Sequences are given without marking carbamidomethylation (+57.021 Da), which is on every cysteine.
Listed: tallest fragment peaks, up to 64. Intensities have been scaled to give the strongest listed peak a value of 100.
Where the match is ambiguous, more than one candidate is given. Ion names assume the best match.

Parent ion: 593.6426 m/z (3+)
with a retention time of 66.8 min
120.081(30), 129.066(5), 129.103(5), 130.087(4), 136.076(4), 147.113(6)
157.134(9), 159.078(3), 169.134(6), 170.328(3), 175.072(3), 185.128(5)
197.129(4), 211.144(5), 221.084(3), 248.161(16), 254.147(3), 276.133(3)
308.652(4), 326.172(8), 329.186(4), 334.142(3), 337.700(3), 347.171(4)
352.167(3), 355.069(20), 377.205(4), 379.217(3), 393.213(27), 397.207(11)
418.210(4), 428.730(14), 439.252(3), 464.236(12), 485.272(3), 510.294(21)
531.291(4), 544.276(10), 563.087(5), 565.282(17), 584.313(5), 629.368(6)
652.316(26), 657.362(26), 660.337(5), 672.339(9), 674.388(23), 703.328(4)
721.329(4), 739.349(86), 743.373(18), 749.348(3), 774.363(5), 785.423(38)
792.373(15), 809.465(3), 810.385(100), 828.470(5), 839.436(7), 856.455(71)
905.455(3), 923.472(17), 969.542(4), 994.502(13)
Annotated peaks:
ion	m/z
y1 +K	147.11
y2 +T	248.16
y3 +E	377.21
y4 +S	464.24
y5 +T	565.28
y6 +S	652.32
y7 +S	739.35
y8 +A	810.39
y9 +L	923.47
y10 +A	994.50
b2 +LP	211.14
b4 +VE	439.25
b5 +A	510.29
b6 +F	657.36
b7 +Q	785.42
b8 +A	856.46
b9 +L	969.54
y1-H2O	129.10
y1-NH3	130.09
y8-H2O	792.37
y9-H2O	905.46
b8-NH3	839.44
a6	629.37
internal AL-CO	157.13
internal AS	159.08
internal PV-CO	169.13
internal SS	175.07
internal AL	185.13
internal PV	197.13
internal FQ	276.13
internal PVE	326.17
internal AFQ	347.17
internal PVEA	397.21
internal AFQA	418.21
internal PVEAF	544.28
internal PVEAFQ	672.34
imm(F)	120.08
Rank 1: LPVEAFQALASSTSETK
Posterior probability: 0.99
Could also be: none found
Formula: C78H127N19O28 | Calculated mass: 1777.9098 Da | Precursor error: -2.1 ppm | Bond coverage: 14 of 16 | Precursor neutral mass: 1777.906 Da | Order not fixed by the main ion series: L1-P2, V3-E4

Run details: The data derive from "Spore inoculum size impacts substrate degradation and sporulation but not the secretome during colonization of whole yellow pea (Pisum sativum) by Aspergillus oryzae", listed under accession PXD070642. The study's record names Lathyrus oleraceus and Aspergillus oryzae RIB40. The sample: material: aqueous extract of colonized pea; time: 7 days; medium: whole yellow pea (solid-state fermentation). The digesting enzyme was trypsin. These spectra were measured on Orbitrap Exploris 480.